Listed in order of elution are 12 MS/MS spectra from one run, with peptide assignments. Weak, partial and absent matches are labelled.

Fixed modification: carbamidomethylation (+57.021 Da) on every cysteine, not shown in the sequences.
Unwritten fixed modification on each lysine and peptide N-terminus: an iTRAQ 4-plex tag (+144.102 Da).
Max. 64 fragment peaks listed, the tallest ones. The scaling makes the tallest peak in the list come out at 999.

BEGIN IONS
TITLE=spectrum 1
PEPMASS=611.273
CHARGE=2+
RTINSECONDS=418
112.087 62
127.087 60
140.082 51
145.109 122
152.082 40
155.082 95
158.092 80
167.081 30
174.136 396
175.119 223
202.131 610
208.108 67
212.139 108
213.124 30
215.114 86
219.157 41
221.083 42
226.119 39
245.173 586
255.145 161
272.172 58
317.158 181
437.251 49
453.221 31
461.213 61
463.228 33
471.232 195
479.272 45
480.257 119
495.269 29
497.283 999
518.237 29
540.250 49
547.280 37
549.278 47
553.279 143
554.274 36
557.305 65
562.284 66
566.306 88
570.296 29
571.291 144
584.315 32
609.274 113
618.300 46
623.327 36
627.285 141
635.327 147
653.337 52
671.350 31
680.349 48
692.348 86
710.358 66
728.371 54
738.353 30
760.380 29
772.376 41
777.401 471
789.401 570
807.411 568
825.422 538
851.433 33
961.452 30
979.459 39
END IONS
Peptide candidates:
#1 GDPGSS[+79.9663]PAGPR - medium
#2 GDPGS[+79.9663]SPAGPR - very low
Peak identities (best match): {"175.119": "y1", "272.172": "y2", "497.283": "y5", "202.131": "b1", "317.158": "b2", "471.232": "b4", "158.092": "y1-17", "255.145": "y2-17", "480.257": "y5-17", "566.306": "y6-98", "653.337": "y7-98", "710.358": "y8-98", "807.411": "y9-98", "453.221": "b4-18", "540.250": "b5-18", "627.285": "b6-98", "174.136": "a1", "562.284": "prec-98^2+", "127.087": "PG-28 internal", "155.082": "PG internal", "226.119": "PAG internal", "112.087": "imm. R-17", "145.109": "whole tag"}

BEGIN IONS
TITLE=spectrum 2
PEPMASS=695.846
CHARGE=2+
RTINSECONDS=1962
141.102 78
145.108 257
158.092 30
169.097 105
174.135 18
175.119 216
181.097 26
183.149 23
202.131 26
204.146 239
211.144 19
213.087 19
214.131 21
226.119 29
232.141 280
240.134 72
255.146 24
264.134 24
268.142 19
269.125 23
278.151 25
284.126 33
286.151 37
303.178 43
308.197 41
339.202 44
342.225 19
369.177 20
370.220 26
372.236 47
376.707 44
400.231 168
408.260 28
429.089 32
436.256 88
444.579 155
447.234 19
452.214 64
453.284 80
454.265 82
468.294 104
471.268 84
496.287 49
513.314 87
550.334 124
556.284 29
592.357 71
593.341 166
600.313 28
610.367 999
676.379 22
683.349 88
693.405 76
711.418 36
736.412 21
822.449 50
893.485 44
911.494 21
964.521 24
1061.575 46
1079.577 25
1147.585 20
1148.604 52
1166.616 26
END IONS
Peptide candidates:
#1 SPAAET[+79.9663]PPLQR - high
Theoretical neutral mass: 1389.6775 Da | Matched intensity: 72%
Peak identities: {"175.119": "y1", "303.178": "y2", "513.314": "y4", "610.367": "y5", "232.141": "b1", "400.231": "b3", "471.268": "b4", "600.313": "b5", "158.092": "y1-17", "286.151": "y2-17", "496.287": "y4-17", "593.341": "y5-17", "693.405": "y6-98", "822.449": "y7-98", "893.485": "y8-98", "964.521": "y9-98", "1061.575": "y10-98", "683.349": "b6-98", "204.146": "a1", "372.236": "a3", "141.102": "PA-28 internal", "169.097": "PA internal", "183.149": "PL-28 internal", "211.144": "PL internal", "240.134": "PAA internal", "308.197": "PPL internal", "339.202": "PLQ internal", "369.177": "PAAE internal", "436.256": "PPLQ internal", "145.108": "whole tag"}

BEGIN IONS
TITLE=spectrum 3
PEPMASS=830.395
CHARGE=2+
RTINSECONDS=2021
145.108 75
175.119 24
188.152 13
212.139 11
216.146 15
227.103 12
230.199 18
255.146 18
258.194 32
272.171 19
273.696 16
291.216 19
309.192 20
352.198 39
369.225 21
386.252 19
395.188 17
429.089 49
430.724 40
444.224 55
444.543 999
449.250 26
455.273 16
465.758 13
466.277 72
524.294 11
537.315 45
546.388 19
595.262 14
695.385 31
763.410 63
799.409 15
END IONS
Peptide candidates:
#1 LQS[+79.9663]SQEPEAPPPR - medium
#2 LQSS[+79.9663]QEPEAPPPR - very low
Peak identities (best match): {"175.119": "y1", "272.171": "y2", "369.225": "y3", "466.277": "y4", "537.315": "y5", "763.410": "y7", "258.194": "b1", "386.252": "b2", "255.146": "y2-17", "352.198": "y3-17", "449.250": "y4-17", "455.273": "b3-98", "799.409": "b6-98", "230.199": "a1", "395.188": "PEAP internal", "145.108": "whole tag"}

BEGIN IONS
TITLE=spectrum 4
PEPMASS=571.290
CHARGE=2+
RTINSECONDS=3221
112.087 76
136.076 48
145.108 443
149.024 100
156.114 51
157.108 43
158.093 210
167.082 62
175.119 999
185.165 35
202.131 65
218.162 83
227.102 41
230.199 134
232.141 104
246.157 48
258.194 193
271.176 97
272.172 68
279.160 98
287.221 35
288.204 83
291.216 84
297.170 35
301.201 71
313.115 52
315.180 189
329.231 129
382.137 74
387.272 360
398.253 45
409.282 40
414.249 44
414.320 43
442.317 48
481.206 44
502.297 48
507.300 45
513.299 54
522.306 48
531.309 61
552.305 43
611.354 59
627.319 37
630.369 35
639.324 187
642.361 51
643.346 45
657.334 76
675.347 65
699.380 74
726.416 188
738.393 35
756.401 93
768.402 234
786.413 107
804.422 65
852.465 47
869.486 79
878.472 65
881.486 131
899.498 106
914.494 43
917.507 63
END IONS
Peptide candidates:
#1 LSS[+79.9663]QDVLR - fairly high
#2 LS[+79.9663]SQDVLR - very low
Theoretical neutral mass: 1140.5662 Da | Matched intensity: 49%
Peak identities (best match): {"175.119": "y1", "288.204": "y2", "387.272": "y3", "502.297": "y4", "258.194": "b1", "157.108": "y1-18", "158.093": "y1-17", "271.176": "y2-17", "699.380": "y6-98", "786.413": "y7-98", "414.249": "b3-98", "657.334": "b5-98", "756.401": "b6-98", "869.486": "b7-98", "230.199": "a1", "522.306": "prec-98^2+", "112.087": "imm. R-17", "145.108": "whole tag"}

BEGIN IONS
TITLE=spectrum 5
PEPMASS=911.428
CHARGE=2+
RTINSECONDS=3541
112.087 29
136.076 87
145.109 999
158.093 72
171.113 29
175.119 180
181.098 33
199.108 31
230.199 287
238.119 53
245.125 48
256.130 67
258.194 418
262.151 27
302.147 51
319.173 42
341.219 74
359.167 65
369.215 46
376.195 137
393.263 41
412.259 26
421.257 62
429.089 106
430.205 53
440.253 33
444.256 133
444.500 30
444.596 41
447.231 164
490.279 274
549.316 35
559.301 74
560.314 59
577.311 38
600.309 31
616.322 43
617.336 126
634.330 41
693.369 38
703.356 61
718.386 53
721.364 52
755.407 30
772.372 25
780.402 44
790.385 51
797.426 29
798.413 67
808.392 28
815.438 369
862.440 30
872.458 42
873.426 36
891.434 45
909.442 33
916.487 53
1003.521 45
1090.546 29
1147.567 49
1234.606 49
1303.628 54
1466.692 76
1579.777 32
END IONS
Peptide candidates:
#1 LYS[+79.9663]SGSSTPTGLAGGSR - high
Theoretical neutral mass: 1820.8428 Da | Matched intensity: 83%
Peak identities: {"175.119": "y1", "262.151": "y2", "319.173": "y3", "376.195": "y4", "447.231": "y5", "560.314": "y6", "617.336": "y7", "718.386": "y8", "815.438": "y9", "916.487": "y10", "1003.521": "y11", "1090.546": "y12", "1147.567": "y13", "1234.606": "y14", "258.194": "b1", "421.257": "b2", "158.093": "y1-17", "245.125": "y2-17", "302.147": "y3-17", "359.167": "y4-17", "430.205": "y5-17", "600.309": "y7-17", "797.426": "y9-18", "798.413": "y9-17", "1303.628": "y15-98", "1466.692": "y16-98", "490.279": "b3-98", "577.311": "b4-98", "634.330": "b5-98", "721.364": "b6-98", "808.392": "b7-98", "909.442": "b8-98", "230.199": "a1", "393.263": "a2", "862.440": "prec-98^2+", "171.113": "GL internal", "181.098": "TP-18 internal", "199.108": "TP internal", "238.119": "PTG-18 internal", "256.130": "PTG internal", "369.215": "PTGL internal", "440.253": "PTGLA internal", "112.087": "imm. R-17", "136.076": "imm. Y", "145.109": "whole tag"}

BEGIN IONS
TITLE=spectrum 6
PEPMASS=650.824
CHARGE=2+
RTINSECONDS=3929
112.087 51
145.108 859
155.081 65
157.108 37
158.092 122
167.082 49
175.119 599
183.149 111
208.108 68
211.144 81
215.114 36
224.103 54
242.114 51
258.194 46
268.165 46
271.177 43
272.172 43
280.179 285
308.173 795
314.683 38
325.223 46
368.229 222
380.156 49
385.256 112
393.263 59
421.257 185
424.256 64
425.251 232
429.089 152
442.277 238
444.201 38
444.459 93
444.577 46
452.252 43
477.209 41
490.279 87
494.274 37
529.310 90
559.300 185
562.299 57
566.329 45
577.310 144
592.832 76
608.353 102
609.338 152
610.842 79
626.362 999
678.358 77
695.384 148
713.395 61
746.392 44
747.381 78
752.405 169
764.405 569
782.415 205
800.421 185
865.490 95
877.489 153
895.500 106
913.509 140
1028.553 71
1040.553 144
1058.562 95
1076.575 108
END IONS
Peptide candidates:
#1 YLSS[+79.9663]PSGPLR - low
#2 YLS[+79.9663]SPSGPLR - low
Peak identities (best match): {"175.119": "y1", "385.256": "y3", "442.277": "y4", "529.310": "y5", "626.362": "y6", "308.173": "b1", "421.257": "b2", "157.108": "y1-18", "158.092": "y1-17", "271.177": "y2-17", "368.229": "y3-17", "425.251": "y4-17", "608.353": "y6-18", "609.338": "y6-17", "695.384": "y7-98", "782.415": "y8-98", "895.500": "y9-98", "490.279": "b3-18", "577.310": "b4-98", "1028.553": "b9-98", "280.179": "a1", "393.263": "a2", "155.081": "GP internal", "183.149": "PL-28 internal", "211.144": "PL internal", "224.103": "PSG-18 internal", "242.114": "PSG internal", "268.165": "GPL internal", "452.252": "PSGPL internal", "112.087": "imm. R-17", "145.108": "whole tag"}

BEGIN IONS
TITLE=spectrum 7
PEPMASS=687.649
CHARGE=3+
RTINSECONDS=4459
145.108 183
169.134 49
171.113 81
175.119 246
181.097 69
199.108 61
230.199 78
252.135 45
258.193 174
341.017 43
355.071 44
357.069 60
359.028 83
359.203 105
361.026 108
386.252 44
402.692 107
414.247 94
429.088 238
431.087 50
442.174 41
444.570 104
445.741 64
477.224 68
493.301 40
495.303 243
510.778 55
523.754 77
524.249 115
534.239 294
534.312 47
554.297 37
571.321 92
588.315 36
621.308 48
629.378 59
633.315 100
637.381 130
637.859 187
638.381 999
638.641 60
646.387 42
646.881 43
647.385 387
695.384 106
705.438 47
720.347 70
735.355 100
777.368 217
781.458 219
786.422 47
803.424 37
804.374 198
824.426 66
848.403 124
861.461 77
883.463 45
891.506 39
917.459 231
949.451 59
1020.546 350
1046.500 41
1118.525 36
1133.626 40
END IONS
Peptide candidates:
#1 GFGQSNS[+79.9663]LPTAGSVGGGMGR - high
Theoretical neutral mass: 2059.9268 Da | Matched intensity: 27%
Peak identities: {"175.119": "y1", "477.224": "y5", "534.239": "y6", "633.315": "y7", "720.347": "y8", "777.368": "y9", "848.403": "y10", "949.451": "y11", "1046.500": "y12", "523.754": "y12^2+", "621.308": "b5", "735.355": "b6", "804.374": "b7-98", "917.459": "b8-98", "145.108": "whole tag"}

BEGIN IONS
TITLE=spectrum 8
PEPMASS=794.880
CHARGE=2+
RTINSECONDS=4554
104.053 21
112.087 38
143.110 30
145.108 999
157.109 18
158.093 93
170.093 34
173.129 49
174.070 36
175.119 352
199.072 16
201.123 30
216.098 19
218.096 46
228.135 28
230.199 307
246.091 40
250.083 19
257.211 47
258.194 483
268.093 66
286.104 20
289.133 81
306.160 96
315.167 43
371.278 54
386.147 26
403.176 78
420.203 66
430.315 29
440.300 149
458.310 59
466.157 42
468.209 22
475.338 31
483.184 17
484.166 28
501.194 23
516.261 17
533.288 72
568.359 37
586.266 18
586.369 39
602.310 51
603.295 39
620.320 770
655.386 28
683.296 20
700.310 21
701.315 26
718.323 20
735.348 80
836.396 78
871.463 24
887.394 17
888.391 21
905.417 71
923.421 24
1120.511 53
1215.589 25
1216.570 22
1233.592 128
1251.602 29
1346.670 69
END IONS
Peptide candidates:
#1 ILSQS[+79.9663]TDSLNMR - fairly high
#2 ILS[+79.9663]QSTDSLNMR - very low
Theoretical neutral mass: 1587.7450 Da | Matched intensity: 86%
Peak identities (best match): {"175.119": "y1", "306.160": "y2", "420.203": "y3", "533.288": "y4", "620.320": "y5", "735.348": "y6", "836.396": "y7", "258.194": "b1", "371.278": "b2", "458.310": "b3", "586.369": "b4", "157.109": "y1-18", "158.093": "y1-17", "289.133": "y2-17", "403.176": "y3-17", "516.261": "y4-17", "602.310": "y5-18", "603.295": "y5-17", "718.323": "y6-17", "905.417": "y8-98", "1120.511": "y10-98", "1233.592": "y11-98", "440.300": "b3-18", "568.359": "b4-18", "655.386": "b5-98", "871.463": "b7-98", "230.199": "a1", "430.315": "a3", "173.129": "LS-28 internal", "201.123": "LS internal", "216.098": "SQ internal", "218.096": "NM-28 internal", "228.135": "LN internal", "246.091": "NM internal", "315.167": "SLN internal", "104.053": "imm. M", "112.087": "imm. R-17", "145.108": "whole tag"}

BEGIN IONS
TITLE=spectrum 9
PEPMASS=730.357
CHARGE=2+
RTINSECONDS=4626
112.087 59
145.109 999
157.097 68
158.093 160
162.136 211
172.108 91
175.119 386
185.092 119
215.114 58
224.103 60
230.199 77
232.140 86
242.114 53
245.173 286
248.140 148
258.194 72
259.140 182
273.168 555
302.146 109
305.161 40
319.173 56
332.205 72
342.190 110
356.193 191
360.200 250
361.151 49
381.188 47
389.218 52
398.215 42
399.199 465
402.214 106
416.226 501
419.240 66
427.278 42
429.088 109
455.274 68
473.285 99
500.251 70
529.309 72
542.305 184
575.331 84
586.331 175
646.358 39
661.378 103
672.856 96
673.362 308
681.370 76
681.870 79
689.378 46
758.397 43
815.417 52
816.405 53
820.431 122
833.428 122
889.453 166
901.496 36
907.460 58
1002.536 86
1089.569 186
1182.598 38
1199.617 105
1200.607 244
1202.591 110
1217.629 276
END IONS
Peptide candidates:
#1 QSIS[+79.9663]FSGLPSGR - high
Theoretical neutral mass: 1458.6990 Da | Matched intensity: 69%
Peak identities: {"175.119": "y1", "232.140": "y2", "319.173": "y3", "416.226": "y4", "529.309": "y5", "586.331": "y6", "673.362": "y7", "820.431": "y8", "273.168": "b1", "360.200": "b2", "473.285": "b3", "158.093": "y1-17", "215.114": "y2-17", "302.146": "y3-17", "398.215": "y4-18", "399.199": "y4-17", "889.453": "y9-98", "1002.536": "y10-98", "1089.569": "y11-98", "342.190": "b2-18", "455.274": "b3-18", "542.305": "b4-98", "689.378": "b5-98", "833.428": "b7-98", "245.173": "a1", "332.205": "a2", "681.370": "prec-98^2+", "157.097": "PS-28 internal", "185.092": "PS internal", "224.103": "PSG-18 internal", "242.114": "PSG internal", "112.087": "imm. R-17", "145.109": "whole tag", "681.870": "prec-98^2+ M+1"}

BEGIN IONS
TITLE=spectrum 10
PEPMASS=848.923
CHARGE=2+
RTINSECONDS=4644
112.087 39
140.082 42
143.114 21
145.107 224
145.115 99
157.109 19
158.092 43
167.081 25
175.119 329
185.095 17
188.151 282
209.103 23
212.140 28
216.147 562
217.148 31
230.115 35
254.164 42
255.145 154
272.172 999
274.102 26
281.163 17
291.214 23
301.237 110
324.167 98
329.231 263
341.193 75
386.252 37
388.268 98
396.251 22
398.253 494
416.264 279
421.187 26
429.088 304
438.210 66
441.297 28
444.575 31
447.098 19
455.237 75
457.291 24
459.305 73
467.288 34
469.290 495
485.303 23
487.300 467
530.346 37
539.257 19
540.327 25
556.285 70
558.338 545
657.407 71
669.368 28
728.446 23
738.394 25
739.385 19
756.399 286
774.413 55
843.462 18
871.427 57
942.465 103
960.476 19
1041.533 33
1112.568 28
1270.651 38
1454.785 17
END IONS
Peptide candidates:
#1 ALSAAVADSLTNS[+79.9663]PR - high
Theoretical neutral mass: 1695.8315 Da | Matched intensity: 85%
Peak identities: {"175.119": "y1", "272.172": "y2", "216.147": "b1", "329.231": "b2", "416.264": "b3", "487.300": "b4", "558.338": "b5", "657.407": "b6", "728.446": "b7", "157.109": "y1-18", "158.092": "y1-17", "254.164": "y2-18", "255.145": "y2-17", "341.193": "y3-98", "455.237": "y4-98", "556.285": "y5-98", "669.368": "y6-98", "756.399": "y7-98", "871.427": "y8-98", "942.465": "y9-98", "1041.533": "y10-98", "1112.568": "y11-98", "1270.651": "y13-98", "398.253": "b3-18", "469.290": "b4-18", "540.327": "b5-18", "188.151": "a1", "301.237": "a2", "388.268": "a3", "459.305": "a4", "530.346": "a5", "230.115": "SAA internal", "274.102": "ADS internal", "112.087": "imm. R-17", "145.107": "whole tag", "217.148": "b1 M+1"}

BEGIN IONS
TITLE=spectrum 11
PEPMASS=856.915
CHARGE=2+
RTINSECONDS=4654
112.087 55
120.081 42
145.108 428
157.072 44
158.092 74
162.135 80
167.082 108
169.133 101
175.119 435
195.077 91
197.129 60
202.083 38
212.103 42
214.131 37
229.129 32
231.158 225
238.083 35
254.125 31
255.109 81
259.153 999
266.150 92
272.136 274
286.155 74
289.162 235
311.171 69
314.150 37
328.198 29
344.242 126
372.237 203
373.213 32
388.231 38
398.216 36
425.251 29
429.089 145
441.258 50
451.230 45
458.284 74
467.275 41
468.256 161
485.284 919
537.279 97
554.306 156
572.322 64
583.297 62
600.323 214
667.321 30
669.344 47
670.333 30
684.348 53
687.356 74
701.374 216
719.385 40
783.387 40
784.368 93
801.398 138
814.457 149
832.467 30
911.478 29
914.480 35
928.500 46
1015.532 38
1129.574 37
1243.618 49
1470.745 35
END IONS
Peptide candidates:
#1 NLNNSNLFS[+79.9663]PVNR - high
Theoretical neutral mass: 1711.8165 Da | Matched intensity: 78%
Peak identities: {"175.119": "y1", "289.162": "y2", "388.231": "y3", "485.284": "y4", "259.153": "b1", "372.237": "b2", "600.323": "b4", "687.356": "b5", "801.398": "b6", "914.480": "b7", "158.092": "y1-17", "272.136": "y2-17", "467.275": "y4-18", "554.306": "y5-98", "701.374": "y6-98", "814.457": "y7-98", "928.500": "y8-98", "1015.532": "y9-98", "1129.574": "y10-98", "1243.618": "y11-98", "583.297": "b4-17", "669.344": "b5-18", "670.333": "b5-17", "783.387": "b6-18", "784.368": "b6-17", "231.158": "a1", "344.242": "a2", "458.284": "a3", "572.322": "a4", "169.133": "PV-28 internal", "197.129": "PV internal", "202.083": "NS internal", "311.171": "PVN internal", "112.087": "imm. R-17", "120.081": "imm. F", "145.108": "whole tag"}

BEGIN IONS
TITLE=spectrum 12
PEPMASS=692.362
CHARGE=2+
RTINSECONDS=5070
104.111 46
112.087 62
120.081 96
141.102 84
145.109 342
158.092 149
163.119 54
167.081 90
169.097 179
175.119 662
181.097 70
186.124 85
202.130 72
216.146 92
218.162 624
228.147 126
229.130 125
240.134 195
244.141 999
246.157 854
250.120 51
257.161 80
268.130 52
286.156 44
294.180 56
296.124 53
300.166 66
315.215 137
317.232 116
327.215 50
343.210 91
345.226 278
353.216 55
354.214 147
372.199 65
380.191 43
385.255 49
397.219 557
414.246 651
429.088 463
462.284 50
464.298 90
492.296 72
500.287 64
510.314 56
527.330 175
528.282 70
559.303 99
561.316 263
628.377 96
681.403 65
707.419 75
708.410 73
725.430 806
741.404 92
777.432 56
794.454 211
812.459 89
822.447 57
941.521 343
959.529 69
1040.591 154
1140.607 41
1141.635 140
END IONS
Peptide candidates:
#1 TVFS[+79.9663]PTLPAAR - high
Theoretical neutral mass: 1382.7081 Da | Matched intensity: 68%
Peak identities: {"175.119": "y1", "414.246": "y4", "527.330": "y5", "628.377": "y6", "725.430": "y7", "246.157": "b1", "345.226": "b2", "492.296": "b3", "158.092": "y1-17", "228.147": "y2-18", "229.130": "y2-17", "300.166": "y3-17", "397.219": "y4-17", "707.419": "y7-18", "708.410": "y7-17", "354.214": "y7-18^2+", "794.454": "y8-98", "941.521": "y9-98", "327.215": "b2-18", "561.316": "b4-98", "1040.591": "b9-98", "218.162": "a1", "317.232": "a2", "464.298": "a3", "141.102": "PA-28 internal", "169.097": "PA internal", "240.134": "PAA internal", "353.216": "LPAA internal", "112.087": "imm. R-17", "120.081": "imm. F", "145.109": "whole tag"}

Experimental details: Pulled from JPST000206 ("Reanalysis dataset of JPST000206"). Organism of origin: Homo sapiens. Quantitative phosphoproteomics comparing a metastatic clone of the colorectal cancer cell line HCT116 with its non-metastatic parent clone. Conditions of this sample: strain: HCT116; material: cells; extract: IMAC phosphopeptide enrichment; itraq mix: metastatic clone (116, 117) and non-metastatic parent clone (114, 115). The sample was digested using trypsin. The instrument was LTQ Orbitrap Velos.